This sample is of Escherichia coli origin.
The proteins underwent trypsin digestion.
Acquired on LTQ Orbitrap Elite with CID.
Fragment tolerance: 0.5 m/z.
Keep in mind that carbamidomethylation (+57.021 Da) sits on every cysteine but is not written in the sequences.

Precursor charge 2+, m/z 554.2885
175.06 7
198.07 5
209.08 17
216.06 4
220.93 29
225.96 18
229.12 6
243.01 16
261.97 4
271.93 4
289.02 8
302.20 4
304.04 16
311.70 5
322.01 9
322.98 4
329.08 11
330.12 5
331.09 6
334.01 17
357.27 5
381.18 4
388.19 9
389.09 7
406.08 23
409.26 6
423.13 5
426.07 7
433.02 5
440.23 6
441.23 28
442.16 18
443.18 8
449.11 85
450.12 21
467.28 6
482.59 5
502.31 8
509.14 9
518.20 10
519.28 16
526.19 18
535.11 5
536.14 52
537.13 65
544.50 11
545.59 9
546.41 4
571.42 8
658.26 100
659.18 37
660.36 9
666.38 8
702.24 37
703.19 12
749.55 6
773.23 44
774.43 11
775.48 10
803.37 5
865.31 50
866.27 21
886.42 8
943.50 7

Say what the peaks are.
175.06 = y1; 271.93 = y2; 329.08 = y3; 442.16 = y4; 702.24 = y6; 865.31 = y7; 243.01 = b2; 406.08 = b3; 537.13 = b4; 225.96 = b2-NH3; 388.19 = b3-H2O; 509.14 = a4; 703.19 = y6 13C; 866.27 = y7 13C

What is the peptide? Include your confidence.
NKYMELGPR (secure)